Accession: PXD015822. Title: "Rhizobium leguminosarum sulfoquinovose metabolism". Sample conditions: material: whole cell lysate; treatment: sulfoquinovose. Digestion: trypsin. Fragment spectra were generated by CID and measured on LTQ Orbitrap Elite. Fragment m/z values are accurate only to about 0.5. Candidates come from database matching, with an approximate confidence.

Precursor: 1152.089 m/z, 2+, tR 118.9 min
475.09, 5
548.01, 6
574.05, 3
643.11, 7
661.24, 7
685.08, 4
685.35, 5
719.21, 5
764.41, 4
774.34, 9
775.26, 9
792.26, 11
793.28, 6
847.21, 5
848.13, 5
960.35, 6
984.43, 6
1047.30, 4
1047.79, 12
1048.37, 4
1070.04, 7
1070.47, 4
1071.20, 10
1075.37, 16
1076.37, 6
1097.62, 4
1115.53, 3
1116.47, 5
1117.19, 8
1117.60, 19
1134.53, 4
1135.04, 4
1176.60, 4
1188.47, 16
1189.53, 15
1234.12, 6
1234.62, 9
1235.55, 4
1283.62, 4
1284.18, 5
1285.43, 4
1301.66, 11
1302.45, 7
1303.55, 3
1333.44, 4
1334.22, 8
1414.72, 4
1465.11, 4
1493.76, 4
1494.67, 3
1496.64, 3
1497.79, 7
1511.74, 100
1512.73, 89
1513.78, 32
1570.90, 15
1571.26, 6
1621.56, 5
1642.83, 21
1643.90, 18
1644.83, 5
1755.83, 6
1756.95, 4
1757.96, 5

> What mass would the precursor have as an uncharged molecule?
A neutral mass of 2302.163 Da follows from (m/z − 1.00728) × 2.

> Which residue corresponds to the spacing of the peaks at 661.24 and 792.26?
With a residue mass of 131.04, methionine (M) matches the gap of 131.02.

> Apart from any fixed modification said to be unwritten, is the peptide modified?
No modifications to list.

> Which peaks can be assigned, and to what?
1511.74 [y12] | 1512.73 [y12 iso1] | 1642.83 [y13] | 1643.90 [y13 iso1] | 1188.47 [y9] | 1075.37 [y8] | 1301.66 [y10] | 792.26 [b7] | 774.34 [b7-18] | 661.24 [b6] | 1755.83 [y14] | 793.28 [b7 iso1] | 960.35 [y7] | 984.43 [b9-18] | 1076.37 [y8 iso1] | 847.21 [y6] | 719.21 [y5] | 475.09 [y3] | 1756.95 [y14 iso1] | 1493.76 [y12-18] | 1414.72 [y11] | 1097.62 [b10-18] | 1283.62 [y10-18] | 764.41 [a7] | 1115.53 [b10]

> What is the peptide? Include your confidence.
FVAETLMPLILDLQDEWNR [99%]

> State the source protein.
Tryptophan synthase beta chain (trpB, A0A1L3ZE33, Rhizobium leguminosarum), residues 29 to 47; it is shared, with other genes numbering 1.